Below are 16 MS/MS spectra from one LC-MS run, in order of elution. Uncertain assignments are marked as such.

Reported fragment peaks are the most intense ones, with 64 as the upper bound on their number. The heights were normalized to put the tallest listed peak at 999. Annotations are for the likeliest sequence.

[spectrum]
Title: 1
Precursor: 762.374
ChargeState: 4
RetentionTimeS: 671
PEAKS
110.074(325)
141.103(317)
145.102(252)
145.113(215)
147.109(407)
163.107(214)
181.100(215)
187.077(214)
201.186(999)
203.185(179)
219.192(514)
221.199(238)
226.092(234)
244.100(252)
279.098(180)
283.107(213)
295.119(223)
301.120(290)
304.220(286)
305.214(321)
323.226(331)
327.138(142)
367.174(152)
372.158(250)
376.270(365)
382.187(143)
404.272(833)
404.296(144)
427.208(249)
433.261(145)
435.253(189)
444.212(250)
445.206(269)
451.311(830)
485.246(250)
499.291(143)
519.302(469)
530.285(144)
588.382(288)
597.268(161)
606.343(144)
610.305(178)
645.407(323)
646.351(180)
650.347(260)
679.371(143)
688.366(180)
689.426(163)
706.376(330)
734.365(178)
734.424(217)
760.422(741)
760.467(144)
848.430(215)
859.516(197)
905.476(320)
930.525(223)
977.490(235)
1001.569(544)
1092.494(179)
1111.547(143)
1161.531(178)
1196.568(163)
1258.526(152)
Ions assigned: 451.311 = y1 +K(itraq8) | 588.382 = y2 +H | 645.407 = y3 +G | 519.302 = b2 +(itraq8)-VD | 606.343 = b3 +S | 848.430 = b5 +QN | 977.490 = b6 +E | 1092.494 = b7 +D | 1161.531 = b8-H2O | 110.074 = imm H | 305.214 = tag ion
Proposed sequence: (itraq8)-VDSQNEDSNPTAAGENIAAVNGHK(itraq8) - 0.90
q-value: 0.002
Stretches of unproven order: V1-D2, Q4-N5, S8-N21

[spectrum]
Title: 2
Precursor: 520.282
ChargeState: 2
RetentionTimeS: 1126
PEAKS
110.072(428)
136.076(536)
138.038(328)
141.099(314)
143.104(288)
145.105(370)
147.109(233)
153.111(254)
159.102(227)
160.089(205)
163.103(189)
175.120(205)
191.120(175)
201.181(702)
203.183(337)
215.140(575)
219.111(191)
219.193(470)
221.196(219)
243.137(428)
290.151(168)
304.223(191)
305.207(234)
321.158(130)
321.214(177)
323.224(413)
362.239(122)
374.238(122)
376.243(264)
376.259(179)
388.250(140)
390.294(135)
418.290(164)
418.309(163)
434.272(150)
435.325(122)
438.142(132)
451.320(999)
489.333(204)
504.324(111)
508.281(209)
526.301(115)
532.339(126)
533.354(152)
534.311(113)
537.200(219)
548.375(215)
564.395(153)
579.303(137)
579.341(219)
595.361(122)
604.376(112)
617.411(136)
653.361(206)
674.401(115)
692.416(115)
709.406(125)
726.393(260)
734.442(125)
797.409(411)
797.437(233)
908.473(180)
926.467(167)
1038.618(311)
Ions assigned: none made
Proposed sequence: no reliable match

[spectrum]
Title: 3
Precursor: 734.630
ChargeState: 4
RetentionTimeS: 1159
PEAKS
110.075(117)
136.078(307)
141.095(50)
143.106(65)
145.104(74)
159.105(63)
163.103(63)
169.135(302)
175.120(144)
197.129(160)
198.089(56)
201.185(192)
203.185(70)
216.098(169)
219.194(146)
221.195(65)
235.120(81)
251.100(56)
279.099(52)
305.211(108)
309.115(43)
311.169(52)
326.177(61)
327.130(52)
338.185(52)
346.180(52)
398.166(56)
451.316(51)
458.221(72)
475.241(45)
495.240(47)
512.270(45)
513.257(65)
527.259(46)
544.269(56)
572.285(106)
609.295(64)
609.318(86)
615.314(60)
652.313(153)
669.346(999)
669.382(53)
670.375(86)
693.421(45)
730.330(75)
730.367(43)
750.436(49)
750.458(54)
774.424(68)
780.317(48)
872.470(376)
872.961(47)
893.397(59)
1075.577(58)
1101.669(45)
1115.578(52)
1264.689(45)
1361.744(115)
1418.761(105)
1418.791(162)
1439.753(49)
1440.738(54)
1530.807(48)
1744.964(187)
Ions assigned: none made
Proposed sequence: unidentified

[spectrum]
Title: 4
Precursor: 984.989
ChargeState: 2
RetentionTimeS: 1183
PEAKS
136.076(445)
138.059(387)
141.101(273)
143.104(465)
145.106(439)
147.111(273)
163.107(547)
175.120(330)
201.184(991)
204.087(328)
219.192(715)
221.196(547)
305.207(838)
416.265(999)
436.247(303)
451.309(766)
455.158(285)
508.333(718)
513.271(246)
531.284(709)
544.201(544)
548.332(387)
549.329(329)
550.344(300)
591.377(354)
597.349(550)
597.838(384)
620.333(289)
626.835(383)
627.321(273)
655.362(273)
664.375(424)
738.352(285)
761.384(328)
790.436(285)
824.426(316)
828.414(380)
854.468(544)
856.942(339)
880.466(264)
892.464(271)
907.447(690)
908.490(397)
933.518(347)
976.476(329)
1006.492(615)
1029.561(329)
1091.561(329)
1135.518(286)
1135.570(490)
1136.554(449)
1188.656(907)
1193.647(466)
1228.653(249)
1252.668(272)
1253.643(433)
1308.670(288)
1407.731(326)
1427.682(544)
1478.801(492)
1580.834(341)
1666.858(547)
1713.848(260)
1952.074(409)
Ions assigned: 175.120 = y1 +R | 416.265 = y3 +QL | 531.284 = y4 +D | 761.384 = y6 +TE | 597.349 = y7 2+ +K(itraq8) | 1478.801 = y10 +AVD | 790.436 = y11 2+ +T | 1666.858 = y12 +S | 513.271 = y4-H2O | 544.201 = b5-H2O | 976.476 = prec-NH3 2+
Proposed sequence: (ac)-MESTAVDK(itraq8)TEDQLR - 0.80; another sequence or form - 0.20

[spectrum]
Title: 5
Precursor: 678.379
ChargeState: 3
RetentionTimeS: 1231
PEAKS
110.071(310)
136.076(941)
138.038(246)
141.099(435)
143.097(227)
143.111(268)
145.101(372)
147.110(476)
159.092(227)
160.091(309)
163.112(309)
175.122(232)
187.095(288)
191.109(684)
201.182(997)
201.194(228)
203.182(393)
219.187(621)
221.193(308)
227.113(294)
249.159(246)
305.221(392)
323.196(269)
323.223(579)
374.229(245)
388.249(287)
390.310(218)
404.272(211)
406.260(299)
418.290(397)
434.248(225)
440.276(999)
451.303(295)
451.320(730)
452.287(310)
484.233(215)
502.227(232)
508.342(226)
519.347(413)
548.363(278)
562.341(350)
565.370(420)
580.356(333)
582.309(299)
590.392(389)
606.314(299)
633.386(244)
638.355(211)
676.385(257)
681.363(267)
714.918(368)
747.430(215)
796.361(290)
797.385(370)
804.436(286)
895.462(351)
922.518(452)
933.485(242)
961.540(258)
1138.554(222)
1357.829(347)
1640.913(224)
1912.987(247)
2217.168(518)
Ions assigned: none made
Proposed sequence: no confident match

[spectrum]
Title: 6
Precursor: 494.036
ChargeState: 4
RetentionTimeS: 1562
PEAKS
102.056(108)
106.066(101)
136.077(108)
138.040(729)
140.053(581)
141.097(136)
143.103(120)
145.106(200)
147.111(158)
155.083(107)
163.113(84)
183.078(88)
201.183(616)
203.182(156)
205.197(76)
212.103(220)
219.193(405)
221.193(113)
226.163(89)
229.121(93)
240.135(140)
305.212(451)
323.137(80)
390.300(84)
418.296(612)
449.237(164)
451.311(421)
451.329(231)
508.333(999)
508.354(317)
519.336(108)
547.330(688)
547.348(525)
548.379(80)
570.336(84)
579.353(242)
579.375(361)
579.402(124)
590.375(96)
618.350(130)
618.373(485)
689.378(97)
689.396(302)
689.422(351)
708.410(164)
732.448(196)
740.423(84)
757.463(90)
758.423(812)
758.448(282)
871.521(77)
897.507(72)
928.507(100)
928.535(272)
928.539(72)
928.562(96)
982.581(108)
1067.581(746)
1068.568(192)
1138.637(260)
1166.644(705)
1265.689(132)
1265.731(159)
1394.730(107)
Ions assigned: none made
Proposed sequence: none found

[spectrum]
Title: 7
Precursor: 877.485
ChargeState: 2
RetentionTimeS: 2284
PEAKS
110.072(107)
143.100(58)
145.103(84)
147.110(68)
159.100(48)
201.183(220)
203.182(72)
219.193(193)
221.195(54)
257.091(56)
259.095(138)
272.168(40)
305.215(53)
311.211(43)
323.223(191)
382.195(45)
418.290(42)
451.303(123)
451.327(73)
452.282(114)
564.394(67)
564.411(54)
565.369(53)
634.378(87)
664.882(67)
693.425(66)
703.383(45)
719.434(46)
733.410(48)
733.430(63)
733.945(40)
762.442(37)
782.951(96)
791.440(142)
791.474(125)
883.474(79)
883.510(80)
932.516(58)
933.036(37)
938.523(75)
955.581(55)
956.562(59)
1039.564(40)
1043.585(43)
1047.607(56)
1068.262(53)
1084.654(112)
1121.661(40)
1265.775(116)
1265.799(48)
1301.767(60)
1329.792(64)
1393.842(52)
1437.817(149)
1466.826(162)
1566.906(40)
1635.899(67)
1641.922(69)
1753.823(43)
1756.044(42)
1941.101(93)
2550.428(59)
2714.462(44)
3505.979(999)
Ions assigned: none made
Proposed sequence: none found

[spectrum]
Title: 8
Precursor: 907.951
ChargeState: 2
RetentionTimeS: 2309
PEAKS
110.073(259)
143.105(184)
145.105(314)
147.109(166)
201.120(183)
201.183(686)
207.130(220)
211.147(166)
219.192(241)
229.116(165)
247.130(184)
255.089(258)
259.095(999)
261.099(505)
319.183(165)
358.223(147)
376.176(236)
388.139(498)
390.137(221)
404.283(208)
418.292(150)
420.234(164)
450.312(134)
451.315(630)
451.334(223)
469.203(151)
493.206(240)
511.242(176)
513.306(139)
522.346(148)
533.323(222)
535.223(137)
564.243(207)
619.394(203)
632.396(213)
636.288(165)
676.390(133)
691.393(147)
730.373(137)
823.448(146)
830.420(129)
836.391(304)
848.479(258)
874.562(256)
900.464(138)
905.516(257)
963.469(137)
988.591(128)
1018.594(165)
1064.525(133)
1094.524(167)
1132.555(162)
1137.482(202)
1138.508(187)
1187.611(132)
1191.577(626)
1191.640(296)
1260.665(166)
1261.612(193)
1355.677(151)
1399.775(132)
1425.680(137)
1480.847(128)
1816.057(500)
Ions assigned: none made
Proposed sequence: no peptide assigned

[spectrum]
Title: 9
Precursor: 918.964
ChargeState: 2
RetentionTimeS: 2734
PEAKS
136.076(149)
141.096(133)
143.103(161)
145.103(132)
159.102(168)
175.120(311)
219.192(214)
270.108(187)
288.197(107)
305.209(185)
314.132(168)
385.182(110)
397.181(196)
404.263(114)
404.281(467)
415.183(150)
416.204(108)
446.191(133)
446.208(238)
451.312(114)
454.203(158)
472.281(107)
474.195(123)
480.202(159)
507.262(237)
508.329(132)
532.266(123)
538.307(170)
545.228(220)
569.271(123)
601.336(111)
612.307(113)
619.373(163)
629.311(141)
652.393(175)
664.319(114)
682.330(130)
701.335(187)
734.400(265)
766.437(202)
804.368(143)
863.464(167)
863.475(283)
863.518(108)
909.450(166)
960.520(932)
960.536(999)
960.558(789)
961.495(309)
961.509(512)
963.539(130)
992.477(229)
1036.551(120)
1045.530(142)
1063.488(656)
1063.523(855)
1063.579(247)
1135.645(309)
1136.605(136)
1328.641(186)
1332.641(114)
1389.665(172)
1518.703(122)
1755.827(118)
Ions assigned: none made
Proposed sequence: none found

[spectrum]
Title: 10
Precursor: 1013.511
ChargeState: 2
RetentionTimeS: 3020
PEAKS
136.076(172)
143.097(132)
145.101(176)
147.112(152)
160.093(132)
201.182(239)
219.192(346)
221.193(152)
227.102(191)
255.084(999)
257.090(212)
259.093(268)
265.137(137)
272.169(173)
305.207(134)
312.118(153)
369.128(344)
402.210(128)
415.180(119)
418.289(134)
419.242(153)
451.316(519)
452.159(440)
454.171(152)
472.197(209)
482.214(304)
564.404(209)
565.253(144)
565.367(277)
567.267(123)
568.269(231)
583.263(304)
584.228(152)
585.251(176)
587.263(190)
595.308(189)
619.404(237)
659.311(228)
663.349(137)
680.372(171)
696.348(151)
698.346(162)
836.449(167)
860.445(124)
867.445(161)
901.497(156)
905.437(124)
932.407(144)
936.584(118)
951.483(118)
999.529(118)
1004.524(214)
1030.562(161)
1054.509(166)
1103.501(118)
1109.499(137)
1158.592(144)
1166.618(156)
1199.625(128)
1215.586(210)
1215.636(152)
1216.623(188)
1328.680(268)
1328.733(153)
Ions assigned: none made
Proposed sequence: unassigned

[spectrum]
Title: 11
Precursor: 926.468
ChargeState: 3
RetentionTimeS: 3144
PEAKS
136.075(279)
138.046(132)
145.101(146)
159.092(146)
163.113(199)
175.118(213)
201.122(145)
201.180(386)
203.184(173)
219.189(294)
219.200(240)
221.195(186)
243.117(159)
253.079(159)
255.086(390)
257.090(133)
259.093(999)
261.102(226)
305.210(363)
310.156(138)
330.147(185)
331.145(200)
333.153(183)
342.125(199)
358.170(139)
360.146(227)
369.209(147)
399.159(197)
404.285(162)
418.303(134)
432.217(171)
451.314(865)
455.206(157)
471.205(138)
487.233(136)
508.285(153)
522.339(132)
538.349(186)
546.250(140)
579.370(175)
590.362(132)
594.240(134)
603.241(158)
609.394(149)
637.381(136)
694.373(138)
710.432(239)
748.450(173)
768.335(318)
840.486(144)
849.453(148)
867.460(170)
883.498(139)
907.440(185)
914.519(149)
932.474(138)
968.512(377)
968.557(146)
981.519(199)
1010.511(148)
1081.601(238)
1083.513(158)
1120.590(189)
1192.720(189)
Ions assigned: none made
Proposed sequence: no peptide assigned

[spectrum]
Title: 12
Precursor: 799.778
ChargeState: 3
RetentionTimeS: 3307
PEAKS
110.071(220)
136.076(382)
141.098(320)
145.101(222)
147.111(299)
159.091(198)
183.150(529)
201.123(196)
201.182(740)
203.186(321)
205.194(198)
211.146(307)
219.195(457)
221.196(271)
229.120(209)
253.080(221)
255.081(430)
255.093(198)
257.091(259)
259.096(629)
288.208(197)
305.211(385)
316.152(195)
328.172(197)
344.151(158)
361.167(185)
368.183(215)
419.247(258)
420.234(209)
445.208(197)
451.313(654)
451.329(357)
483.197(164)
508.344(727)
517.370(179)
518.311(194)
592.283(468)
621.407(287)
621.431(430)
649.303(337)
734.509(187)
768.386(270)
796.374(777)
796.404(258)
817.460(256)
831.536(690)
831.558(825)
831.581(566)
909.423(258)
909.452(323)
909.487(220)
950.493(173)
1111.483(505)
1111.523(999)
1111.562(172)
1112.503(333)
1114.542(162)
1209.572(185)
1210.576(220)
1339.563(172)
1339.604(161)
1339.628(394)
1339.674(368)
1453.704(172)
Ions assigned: none made
Proposed sequence: not identified

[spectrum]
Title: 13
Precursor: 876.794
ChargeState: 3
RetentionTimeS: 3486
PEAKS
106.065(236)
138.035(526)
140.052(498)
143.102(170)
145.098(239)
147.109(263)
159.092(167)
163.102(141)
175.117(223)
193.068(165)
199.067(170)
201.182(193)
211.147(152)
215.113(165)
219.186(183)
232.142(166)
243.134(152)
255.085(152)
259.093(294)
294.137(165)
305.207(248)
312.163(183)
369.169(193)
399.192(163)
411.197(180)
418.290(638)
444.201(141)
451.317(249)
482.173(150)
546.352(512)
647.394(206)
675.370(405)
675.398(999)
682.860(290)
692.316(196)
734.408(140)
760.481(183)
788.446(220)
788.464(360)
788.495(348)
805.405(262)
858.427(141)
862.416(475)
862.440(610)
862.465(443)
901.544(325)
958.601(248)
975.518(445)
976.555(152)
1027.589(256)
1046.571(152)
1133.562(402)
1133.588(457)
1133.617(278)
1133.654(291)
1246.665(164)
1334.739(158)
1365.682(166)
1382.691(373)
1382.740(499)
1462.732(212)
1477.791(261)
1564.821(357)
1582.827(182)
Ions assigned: none made
Proposed sequence: not identified

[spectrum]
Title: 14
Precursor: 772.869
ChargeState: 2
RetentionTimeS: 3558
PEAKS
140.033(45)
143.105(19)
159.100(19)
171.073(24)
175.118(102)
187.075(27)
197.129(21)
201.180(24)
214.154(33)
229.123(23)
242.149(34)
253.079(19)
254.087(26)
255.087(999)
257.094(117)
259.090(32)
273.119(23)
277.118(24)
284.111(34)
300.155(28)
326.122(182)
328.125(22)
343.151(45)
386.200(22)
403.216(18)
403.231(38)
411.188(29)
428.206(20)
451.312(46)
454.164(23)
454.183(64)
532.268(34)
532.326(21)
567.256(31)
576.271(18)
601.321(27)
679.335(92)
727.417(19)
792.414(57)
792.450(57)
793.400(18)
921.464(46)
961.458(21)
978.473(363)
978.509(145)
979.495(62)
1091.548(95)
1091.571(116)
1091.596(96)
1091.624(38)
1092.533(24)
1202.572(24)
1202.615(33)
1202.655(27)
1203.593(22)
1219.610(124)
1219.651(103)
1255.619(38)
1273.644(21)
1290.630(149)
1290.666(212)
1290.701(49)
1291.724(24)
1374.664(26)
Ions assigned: none made
Proposed sequence: not identified

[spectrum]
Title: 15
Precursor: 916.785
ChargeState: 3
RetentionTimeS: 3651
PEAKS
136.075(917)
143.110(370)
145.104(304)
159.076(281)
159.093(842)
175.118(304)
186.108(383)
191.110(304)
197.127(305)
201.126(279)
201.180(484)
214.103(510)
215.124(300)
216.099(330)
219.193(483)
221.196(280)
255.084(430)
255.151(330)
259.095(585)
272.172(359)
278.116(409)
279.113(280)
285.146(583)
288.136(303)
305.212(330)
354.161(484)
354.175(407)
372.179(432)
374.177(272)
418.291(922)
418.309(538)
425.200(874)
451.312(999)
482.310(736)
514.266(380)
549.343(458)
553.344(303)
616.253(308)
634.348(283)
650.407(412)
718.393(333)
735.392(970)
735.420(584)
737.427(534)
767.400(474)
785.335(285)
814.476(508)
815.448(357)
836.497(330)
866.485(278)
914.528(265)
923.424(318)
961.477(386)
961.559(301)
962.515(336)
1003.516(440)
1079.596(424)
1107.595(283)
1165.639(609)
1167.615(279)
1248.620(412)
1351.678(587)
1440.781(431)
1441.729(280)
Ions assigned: none made
Proposed sequence: no peptide assigned

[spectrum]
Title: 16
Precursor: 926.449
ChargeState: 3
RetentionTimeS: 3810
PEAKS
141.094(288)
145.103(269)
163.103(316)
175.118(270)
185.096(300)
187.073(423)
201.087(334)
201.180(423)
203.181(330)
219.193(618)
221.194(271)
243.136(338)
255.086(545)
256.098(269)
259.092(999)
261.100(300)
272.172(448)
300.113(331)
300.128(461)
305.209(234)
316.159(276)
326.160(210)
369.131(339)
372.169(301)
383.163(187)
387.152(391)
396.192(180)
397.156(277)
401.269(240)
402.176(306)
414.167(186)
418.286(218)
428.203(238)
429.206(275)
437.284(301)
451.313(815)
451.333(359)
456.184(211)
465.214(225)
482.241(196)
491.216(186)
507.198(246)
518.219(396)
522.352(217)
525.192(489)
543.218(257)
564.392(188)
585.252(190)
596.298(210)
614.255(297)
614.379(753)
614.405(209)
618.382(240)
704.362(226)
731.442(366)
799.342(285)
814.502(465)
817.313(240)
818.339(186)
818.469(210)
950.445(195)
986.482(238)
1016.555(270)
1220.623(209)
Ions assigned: 451.313 = y1 +K(itraq8) | 614.379 = y2 +Y | 814.502 = y4 +SL | 1016.555 = y6 +SD | 387.152 = b4
Proposed sequence: (ac)-AADSSSANAFLEELEALSDSLYK(itraq8) - 0.60; another sequence or form - 0.40

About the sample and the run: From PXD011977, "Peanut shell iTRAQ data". Sampled organism(s): Arachis hypogaea. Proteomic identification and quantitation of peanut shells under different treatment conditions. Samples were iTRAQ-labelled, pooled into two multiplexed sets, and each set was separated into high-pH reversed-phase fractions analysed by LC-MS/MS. The sample: run type: fraction series; material: shell; extract: high-pH reversed-phase peptide fraction; itraq channels: mixed treatment conditions. Enzyme: trypsin. Mass spectrometer used: TripleTOF 5600.